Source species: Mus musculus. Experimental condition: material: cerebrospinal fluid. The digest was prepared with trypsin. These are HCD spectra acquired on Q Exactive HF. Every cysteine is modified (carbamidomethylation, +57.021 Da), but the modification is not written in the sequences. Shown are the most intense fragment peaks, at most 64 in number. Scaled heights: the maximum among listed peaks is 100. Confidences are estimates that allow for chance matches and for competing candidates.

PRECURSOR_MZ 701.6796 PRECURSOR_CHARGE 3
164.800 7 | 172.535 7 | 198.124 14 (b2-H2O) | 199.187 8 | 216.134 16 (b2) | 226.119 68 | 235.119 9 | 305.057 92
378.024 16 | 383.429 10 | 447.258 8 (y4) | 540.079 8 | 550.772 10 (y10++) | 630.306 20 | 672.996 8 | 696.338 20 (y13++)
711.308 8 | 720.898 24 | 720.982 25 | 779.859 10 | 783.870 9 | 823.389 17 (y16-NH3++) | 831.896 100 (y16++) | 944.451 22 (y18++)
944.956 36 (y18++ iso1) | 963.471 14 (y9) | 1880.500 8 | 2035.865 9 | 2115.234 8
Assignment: SKPQPSSPGHHDSSQVQATK
P(correct): 90%
Alternative assignments: n/a
Modified residues: none
Molecular formula: C87H139N29O32
Calculated monoisotopic mass: 2102.0141 Da
Mass error: +1.4 ppm
Intensity explained: 42%
Bonds covered: 6 of 19
Species: Mus musculus
Precursor neutral mass: 2102.017 Da
Residues the ladder does not order: S1-K2, P3-Q4, P5-S7, P8-H10, D12-V16, Q17-K20